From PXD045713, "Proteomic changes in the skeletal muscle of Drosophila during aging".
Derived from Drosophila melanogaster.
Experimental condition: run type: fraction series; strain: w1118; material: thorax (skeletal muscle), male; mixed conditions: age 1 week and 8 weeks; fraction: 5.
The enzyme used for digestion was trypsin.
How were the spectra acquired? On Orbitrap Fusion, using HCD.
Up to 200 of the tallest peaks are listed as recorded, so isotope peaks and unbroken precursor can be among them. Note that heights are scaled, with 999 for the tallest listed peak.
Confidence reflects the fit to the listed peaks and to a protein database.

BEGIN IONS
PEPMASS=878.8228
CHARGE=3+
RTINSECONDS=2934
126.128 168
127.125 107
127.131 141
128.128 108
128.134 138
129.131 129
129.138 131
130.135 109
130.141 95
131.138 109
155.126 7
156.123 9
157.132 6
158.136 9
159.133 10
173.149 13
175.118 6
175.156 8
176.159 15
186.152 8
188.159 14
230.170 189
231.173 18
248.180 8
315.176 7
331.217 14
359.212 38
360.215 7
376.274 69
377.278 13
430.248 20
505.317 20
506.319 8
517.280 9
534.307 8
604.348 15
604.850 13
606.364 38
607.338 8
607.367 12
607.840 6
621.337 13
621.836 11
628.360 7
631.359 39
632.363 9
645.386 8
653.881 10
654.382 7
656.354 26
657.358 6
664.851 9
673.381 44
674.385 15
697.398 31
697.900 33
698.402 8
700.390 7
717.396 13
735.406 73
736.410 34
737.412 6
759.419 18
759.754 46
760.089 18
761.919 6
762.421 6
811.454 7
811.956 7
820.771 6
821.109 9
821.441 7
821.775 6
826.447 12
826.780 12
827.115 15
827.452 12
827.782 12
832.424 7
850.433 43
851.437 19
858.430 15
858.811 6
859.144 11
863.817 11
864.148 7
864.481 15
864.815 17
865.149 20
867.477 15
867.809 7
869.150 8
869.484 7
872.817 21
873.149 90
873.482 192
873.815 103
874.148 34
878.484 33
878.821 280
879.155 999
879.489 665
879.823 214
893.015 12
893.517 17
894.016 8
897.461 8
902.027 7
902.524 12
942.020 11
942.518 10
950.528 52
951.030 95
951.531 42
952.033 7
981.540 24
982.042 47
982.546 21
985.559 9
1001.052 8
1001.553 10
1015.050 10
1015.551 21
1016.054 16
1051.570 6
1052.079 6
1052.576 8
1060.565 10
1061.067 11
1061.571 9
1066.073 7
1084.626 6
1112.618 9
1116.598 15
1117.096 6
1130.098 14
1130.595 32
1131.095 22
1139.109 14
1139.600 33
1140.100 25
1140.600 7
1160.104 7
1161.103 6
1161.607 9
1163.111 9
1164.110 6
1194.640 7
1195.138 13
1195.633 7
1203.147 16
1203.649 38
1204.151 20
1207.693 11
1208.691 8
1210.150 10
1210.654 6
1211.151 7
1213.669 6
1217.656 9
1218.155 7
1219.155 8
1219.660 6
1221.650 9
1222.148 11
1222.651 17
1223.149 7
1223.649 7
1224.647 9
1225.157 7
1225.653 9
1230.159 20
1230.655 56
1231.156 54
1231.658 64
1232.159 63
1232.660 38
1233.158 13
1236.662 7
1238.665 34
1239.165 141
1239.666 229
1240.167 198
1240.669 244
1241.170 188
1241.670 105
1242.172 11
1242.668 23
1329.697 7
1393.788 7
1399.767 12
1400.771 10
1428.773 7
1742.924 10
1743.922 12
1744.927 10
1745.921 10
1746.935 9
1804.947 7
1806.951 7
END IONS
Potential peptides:
- [+229.1629]-EASRPGSVVESVK[+229.1629]DETEK[+229.1629] (0.99)
Mods: a TMT 6/10/11-plex tag on the N-terminus, a TMT 6/10/11-plex tag on K13 and a TMT 6/10/11-plex tag on K18 | Error: -0.6 ppm | Share of listed intensity explained: 44% | Cleavages seen: 14 of 17 | Taxon: Drosophila melanogaster | Residues whose order the peaks leave open: P5-V8
Matched peaks:
  878.82 precursor 3+
  873.48 precursor-NH3 3+ M+1
  230.17 intact tag
  126.13 reporter
  127.13 reporter
  128.13 reporter
  129.14 reporter
  129.13 reporter
  131.14 reporter
  130.14 reporter
  128.13 reporter
  127.13 reporter
  873.82 precursor-NH3 3+ M+2
  951.03 b14 2+ M+1
  130.14 reporter
  873.15 precursor-NH3 3+
  735.41 y4
  376.27 y1
  950.53 b14 2+
  982.04 y14 2+ M+1
  759.75 y17 3+ M+1
  673.38 b4
  850.43 y5
  951.53 b14 2+ M+2
  359.21 b1
  606.36 y3
  736.41 y4 M+1
  874.15 precursor-NH3 3+ M+3
  697.90 y8 2+ M+1
  1130.60 b17 2+ M+1
  697.40 y8 2+
  656.35 b4-NH3
  981.54 y14 2+
  1131.10 b17 2+ M+2
  982.55 y14 2+ M+2
  872.82 precursor-H2O 3+
  1015.55 b15 2+ M+1
  505.32 y2
  430.25 b2
  851.44 y5 M+1
  759.42 y17 3+
  760.09 y17 3+ M+2
  231.17 intact tag M+1
  893.52 b13 2+ M+1
  1016.05 b15 2+ M+2
  674.39 b4 M+1
  604.35 y6 2+
  1130.10 b17 2+
  331.22 a1
  377.28 y1 M+1
  604.85 y6 2+ M+1
  621.34 b10 2+
  717.40 y4-H2O
  893.02 b13 2+
  607.37 y3 M+1
  621.84 b10 2+ M+1
  942.02 b14-NH3 2+
  1207.69 y6
  653.88 y7 2+
  942.52 b14-NH3 2+ M+1
  1015.05 b15 2+
  1225.65 b10-NH3 M+1
  517.28 b3
  1112.62 b9
  1224.65 b10-NH3
  664.85 b11 2+
  506.32 y2 M+1
  897.46 b7-NH3
  645.39 a4
  894.02 b13 2+ M+2
  1208.69 y6 M+1
  698.40 y8 2+ M+2
  811.96 y10 2+ M+1
  315.18 int. ASR
  952.03 b14 2+ M+3
  360.22 b1 M+1
  811.45 y10 2+
  1393.79 y8
  832.42 y5-H2O
  654.38 y7 2+ M+1
  657.36 b4-NH3 M+1
  1084.63 a9
  737.41 y4 M+2
  762.42 y9 2+ M+1
  761.92 y9 2+